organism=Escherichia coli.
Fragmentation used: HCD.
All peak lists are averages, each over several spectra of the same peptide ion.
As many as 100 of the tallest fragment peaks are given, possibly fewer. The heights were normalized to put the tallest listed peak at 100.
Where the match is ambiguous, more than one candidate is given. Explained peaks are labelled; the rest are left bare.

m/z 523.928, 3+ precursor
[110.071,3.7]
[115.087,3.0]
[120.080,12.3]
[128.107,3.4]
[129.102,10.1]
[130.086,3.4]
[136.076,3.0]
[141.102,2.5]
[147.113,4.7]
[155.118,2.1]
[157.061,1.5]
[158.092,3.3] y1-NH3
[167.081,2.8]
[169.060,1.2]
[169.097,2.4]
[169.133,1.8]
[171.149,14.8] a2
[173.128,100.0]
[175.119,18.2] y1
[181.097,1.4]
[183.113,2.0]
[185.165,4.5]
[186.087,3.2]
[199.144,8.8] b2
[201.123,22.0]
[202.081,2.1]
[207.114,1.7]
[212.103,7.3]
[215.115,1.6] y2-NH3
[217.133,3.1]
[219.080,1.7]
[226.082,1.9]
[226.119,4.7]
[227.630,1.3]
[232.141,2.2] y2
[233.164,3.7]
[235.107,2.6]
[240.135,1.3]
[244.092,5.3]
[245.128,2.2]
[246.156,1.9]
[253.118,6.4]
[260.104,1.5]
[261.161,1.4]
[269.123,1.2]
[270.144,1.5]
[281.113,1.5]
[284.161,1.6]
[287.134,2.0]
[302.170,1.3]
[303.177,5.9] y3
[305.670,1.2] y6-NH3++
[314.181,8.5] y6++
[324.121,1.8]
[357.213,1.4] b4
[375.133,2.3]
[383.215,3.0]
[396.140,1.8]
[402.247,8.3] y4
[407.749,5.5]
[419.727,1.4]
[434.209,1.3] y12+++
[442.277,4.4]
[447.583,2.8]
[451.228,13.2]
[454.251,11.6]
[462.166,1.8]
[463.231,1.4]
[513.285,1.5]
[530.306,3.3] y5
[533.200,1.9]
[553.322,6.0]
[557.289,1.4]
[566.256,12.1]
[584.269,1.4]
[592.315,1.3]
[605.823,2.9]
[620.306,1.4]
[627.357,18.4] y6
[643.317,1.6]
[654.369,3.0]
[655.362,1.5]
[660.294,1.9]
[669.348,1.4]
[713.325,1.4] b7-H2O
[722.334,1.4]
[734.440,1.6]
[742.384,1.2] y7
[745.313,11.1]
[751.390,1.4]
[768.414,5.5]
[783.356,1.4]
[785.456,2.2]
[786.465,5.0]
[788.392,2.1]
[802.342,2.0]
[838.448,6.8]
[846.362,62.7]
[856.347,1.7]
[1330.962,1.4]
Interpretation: VVASMQDPN[+0.9840]PQVAGR
Est. probability: 0.65
Runners-up: VVASMQ[+0.9840]DPNPQVAGR - 0.35
The peaks do not settle the modification site.
Species: Escherichia coli